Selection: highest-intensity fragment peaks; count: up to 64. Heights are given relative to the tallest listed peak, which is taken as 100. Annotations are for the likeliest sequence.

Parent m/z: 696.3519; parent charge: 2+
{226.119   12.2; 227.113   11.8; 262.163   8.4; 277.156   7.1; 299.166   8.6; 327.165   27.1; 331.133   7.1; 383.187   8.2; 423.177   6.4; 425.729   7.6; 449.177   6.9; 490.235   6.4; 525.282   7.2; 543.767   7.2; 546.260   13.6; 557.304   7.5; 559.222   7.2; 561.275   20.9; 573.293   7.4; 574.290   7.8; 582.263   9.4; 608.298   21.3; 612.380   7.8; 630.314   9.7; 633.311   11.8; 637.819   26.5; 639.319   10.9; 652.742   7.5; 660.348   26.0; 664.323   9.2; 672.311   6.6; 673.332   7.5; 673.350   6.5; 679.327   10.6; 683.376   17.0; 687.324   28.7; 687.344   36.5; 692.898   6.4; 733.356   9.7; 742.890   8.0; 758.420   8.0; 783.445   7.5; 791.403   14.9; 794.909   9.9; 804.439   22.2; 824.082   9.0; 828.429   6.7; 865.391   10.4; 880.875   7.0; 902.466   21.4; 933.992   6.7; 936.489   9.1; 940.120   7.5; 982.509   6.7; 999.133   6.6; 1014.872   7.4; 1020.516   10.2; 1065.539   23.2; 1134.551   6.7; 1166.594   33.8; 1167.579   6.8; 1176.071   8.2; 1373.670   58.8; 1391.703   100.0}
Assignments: 561.275 is y4, 660.348 is y5 +V, 902.466 is y7 +EI, 1065.539 is y8 +Y, 1166.594 is y9 +T, 226.119 is b2 +PQ, 327.165 is b3 +T, 490.235 is b4 +Y, 639.319 is y10-NH3^2, 299.166 is a3, 687.344 is precursor-H2O^2, 1391.703 is precursor
Best hit: PQTYEIVEAWR
Estimated confidence: secure, 99%
Chemical formula: C64H94N16O19 | Calculated mass: 1390.6881 Da | Precursor mass error: +0.8 ppm | Matched intensity: 37% | Cleavages seen: 5 of 10 | Protein's organism: Caulobacter vibrioides | Observed mass: 1390.689 Da | Peptide ends: one end was not made by the enzyme

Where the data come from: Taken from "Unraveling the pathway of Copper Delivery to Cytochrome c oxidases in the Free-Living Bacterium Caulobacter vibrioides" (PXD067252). This one is from Caulobacter vibrioides NA1000. Experimental condition: strain: NA1000; material: whole cells. The sample was digested using trypsin. Instrument: timsTOF Pro.